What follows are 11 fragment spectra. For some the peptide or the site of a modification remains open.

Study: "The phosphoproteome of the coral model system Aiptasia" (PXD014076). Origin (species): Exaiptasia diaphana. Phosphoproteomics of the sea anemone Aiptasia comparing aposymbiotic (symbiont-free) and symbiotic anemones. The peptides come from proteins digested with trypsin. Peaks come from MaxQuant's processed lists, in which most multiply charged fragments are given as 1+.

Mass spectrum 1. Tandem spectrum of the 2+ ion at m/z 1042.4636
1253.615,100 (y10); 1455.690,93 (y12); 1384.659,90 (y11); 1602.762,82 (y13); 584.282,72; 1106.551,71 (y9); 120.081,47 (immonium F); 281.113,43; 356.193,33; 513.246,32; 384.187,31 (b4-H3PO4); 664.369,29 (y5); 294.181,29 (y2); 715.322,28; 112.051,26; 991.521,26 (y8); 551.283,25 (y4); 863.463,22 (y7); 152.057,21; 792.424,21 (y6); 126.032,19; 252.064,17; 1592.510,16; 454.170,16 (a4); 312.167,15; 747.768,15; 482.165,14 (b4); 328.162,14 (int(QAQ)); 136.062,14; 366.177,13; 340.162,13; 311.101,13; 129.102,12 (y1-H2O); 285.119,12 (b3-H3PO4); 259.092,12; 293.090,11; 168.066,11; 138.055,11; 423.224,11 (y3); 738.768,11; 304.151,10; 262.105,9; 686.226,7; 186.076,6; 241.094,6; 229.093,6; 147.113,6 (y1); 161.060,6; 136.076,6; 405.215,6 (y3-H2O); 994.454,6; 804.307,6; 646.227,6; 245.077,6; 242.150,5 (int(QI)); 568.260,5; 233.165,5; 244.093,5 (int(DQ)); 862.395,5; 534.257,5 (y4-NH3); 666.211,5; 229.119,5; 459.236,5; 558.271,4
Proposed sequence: TS[Phospho]NVFAMFDQAQIQEFK
Estimated confidence: 80%
Other contenders: T[Phospho]SNVFAMFDQAQIQEFK (prob. 15%)

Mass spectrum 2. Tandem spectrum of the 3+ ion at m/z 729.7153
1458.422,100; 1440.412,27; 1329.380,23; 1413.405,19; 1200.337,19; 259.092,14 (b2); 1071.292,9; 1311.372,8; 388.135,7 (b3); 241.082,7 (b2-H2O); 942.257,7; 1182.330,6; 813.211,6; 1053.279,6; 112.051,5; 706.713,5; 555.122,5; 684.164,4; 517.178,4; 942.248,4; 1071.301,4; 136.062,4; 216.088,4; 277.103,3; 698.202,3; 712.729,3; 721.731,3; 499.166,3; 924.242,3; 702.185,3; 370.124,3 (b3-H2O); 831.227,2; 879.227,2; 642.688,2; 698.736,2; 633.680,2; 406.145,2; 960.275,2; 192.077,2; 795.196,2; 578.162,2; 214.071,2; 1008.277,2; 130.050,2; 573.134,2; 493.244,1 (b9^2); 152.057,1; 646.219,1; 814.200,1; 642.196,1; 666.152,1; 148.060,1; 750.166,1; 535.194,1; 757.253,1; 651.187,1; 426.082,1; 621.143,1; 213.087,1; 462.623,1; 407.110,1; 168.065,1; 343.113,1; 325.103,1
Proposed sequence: EEEAIKLDGLN[Deamidated]VAQMKEIR
Estimated confidence: 20%
Other contenders: EEEAIKLDGLNVAQ[Deamidated]MKEIR (prob. 5%)

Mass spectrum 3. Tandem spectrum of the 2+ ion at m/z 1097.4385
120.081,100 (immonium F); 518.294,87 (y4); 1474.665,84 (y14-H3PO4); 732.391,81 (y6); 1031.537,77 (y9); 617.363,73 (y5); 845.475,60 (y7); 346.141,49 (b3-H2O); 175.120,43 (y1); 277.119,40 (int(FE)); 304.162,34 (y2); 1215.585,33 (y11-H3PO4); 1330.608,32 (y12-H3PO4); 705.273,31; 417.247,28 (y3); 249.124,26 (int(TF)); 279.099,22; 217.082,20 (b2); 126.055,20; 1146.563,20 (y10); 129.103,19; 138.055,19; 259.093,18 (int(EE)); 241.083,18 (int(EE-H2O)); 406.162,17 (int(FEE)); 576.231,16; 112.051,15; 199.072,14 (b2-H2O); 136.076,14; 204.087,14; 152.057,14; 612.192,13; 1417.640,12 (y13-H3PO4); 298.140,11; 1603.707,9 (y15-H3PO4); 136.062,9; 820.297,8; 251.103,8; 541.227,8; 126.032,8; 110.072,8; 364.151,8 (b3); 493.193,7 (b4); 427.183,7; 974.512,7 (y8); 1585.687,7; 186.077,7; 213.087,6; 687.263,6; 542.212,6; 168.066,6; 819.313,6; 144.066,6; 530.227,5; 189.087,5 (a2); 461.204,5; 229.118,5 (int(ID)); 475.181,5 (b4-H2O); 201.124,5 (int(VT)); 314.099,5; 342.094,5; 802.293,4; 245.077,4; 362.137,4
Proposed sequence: DTFEEGSDS[Phospho]DGEIDVTIER
Estimated confidence: 98%
Other contenders: nothing close
Error: -0.5 ppm
Matched intensity: 75%
Bonds covered: 13 of 18
Cleavage: one end was not made by the enzyme

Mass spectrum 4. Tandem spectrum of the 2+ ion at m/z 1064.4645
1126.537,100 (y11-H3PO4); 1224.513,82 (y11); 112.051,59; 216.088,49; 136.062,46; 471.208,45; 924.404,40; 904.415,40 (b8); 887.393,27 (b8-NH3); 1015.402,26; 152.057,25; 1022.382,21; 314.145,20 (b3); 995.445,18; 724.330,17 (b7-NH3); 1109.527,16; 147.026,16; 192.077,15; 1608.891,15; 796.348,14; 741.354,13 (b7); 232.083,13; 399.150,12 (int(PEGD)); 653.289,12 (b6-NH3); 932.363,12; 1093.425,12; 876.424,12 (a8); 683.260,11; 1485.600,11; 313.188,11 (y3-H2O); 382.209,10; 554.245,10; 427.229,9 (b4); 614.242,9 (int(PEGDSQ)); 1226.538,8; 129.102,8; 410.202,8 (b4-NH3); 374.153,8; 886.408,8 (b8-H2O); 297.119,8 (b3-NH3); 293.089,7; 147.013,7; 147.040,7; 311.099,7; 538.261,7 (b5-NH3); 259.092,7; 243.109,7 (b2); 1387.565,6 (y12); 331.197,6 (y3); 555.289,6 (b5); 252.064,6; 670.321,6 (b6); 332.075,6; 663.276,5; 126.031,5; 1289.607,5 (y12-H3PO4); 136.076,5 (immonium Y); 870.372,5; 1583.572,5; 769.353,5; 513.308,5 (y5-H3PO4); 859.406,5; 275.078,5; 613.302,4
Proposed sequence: QNALQDAYPEGDSQS[Phospho]LQAL
Estimated confidence: 60%
Other contenders: QNALQDAYPEGDS[Phospho]QSLQAL (prob. 40%)

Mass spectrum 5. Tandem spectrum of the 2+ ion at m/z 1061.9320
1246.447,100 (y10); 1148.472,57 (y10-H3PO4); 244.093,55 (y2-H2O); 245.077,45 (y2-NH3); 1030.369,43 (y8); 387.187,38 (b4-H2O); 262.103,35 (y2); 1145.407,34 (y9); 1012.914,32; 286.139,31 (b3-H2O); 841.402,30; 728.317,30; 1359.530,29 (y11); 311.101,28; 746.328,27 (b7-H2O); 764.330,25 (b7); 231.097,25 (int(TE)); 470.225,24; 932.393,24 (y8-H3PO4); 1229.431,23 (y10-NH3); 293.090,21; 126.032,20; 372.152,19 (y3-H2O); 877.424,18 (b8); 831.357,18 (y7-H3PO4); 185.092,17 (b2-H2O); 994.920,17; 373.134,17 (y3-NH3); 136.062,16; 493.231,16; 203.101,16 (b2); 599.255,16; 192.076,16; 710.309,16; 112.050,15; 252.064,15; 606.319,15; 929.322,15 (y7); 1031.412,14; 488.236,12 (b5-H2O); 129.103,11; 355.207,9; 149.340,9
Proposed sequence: TTTTTEEITDTKT[Phospho]DDQQD
Estimated confidence: 80%
Other contenders: TTTTTEEITDT[Phospho]KTDDQQD (prob. 5%)

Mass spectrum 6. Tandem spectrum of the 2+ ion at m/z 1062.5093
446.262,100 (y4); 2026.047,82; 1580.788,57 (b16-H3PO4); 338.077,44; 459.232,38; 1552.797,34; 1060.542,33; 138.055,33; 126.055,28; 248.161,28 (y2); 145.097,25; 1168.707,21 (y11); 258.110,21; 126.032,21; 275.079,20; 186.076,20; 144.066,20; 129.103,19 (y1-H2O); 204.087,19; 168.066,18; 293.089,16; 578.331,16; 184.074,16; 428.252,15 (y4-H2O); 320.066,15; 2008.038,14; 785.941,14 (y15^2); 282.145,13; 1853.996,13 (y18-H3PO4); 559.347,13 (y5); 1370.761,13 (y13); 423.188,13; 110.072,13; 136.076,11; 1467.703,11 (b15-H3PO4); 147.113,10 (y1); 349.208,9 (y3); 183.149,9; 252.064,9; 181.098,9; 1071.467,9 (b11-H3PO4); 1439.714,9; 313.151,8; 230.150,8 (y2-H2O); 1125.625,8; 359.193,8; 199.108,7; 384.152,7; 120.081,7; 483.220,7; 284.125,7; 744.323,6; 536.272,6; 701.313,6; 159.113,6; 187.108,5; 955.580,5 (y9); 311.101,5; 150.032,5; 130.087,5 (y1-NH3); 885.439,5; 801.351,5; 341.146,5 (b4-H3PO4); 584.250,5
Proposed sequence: GDS[Phospho]VDSLSDGRPVSILPTTK
Estimated confidence: 85%
Other contenders: GDSVDS[Phospho]LSDGRPVSILPTTK (prob. 10%)
Error: -5.0 ppm
Matched intensity: 33%
Bonds covered: 9 of 19

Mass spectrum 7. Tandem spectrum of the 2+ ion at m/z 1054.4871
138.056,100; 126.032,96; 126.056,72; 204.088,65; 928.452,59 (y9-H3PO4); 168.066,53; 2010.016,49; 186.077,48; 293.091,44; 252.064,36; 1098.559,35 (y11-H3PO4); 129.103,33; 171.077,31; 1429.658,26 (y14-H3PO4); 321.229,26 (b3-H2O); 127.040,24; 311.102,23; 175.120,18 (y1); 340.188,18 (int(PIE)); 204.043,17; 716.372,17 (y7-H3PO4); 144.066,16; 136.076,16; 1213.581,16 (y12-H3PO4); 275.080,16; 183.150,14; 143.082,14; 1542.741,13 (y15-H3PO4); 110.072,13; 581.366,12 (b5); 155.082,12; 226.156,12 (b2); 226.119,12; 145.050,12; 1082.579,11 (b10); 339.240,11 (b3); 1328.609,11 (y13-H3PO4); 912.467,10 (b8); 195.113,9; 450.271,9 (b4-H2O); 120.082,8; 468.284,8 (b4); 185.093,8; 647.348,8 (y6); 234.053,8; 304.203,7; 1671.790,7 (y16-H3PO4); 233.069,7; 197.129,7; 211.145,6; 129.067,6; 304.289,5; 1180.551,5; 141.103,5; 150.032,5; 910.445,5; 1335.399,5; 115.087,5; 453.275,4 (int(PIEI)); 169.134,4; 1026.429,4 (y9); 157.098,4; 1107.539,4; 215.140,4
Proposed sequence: KPIEITDDGLPDS[Phospho]GSLNTR
Estimated confidence: 80%
Other contenders: KPIEITDDGLPDSGS[Phospho]LNTR (prob. 5%)

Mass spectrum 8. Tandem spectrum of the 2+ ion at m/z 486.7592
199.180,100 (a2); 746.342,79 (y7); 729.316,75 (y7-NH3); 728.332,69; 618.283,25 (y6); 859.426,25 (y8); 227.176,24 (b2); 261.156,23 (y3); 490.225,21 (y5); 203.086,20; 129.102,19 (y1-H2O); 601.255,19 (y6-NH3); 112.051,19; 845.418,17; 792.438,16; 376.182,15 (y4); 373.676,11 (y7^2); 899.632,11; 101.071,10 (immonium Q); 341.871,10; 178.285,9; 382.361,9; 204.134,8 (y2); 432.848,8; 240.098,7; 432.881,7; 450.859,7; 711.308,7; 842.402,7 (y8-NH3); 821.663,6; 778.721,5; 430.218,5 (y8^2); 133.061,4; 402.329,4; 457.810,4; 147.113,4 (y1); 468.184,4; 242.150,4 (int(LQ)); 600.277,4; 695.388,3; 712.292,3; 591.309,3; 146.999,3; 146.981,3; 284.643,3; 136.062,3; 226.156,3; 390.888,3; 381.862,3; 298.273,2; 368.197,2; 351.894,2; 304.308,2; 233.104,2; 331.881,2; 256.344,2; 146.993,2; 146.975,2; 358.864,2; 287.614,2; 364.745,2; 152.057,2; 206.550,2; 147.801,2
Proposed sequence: LLQQNN[Deamidated]GGK
Estimated confidence: 50%
Other contenders: ILQQNN[Deamidated]GGK (prob. 50%)

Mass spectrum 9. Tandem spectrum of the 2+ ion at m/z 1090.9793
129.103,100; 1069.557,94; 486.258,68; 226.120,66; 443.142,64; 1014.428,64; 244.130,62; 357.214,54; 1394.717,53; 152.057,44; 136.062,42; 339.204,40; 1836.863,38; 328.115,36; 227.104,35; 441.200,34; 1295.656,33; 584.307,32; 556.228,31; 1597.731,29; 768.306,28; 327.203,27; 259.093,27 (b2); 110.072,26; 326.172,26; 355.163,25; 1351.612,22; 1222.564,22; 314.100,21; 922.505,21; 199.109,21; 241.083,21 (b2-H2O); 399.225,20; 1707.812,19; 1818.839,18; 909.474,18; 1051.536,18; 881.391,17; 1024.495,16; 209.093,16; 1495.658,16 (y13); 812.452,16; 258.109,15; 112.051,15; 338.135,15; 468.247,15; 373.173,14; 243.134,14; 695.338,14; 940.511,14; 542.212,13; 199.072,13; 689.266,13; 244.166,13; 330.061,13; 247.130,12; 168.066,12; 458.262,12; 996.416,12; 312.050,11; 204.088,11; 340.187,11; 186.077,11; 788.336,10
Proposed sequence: EEN[Deamidated]ALQSESQTVEETENSR
Estimated confidence: 20%
Other contenders: EENALQSESQTVEETENSR picked at isotope +1 (prob. 15%)

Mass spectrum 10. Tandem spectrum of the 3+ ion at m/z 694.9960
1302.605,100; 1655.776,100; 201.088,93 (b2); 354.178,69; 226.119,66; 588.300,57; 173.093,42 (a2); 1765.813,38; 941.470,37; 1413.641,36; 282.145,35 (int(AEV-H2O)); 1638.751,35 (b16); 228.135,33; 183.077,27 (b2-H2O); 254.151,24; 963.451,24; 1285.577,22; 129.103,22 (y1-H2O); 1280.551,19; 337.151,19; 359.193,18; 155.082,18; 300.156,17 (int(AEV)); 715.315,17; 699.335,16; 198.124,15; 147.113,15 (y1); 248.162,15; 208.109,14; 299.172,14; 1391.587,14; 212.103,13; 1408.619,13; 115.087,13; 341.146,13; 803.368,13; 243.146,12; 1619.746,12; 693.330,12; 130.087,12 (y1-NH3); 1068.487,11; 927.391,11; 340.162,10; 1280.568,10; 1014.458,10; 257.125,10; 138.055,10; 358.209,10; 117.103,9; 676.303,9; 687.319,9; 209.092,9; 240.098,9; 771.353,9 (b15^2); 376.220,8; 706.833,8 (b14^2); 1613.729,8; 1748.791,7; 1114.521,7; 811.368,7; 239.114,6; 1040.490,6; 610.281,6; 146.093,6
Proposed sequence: AEAEAEVKDAPAETEPEAPK picked at isotope +1
Estimated confidence: 40%
Other contenders: nothing close

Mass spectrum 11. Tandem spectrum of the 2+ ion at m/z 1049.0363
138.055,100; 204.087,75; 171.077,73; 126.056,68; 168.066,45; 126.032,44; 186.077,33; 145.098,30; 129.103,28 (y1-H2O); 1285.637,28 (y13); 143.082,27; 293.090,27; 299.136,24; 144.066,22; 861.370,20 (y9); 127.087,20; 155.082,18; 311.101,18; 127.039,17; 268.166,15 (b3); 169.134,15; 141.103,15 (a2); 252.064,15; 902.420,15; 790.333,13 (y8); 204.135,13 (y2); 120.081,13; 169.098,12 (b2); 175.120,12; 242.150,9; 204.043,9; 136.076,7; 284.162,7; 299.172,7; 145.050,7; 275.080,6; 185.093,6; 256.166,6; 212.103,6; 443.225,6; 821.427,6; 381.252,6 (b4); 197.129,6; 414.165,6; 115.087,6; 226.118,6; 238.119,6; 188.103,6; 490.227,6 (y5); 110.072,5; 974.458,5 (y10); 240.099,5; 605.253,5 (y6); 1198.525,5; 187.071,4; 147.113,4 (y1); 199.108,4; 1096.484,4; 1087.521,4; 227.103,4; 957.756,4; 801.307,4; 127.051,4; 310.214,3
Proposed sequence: APVLSQTNPTLIAGQDGNDGK picked at isotope +1
Estimated confidence: 90%
Other contenders: nothing close
Matched intensity: 16%
Bonds covered: 11 of 20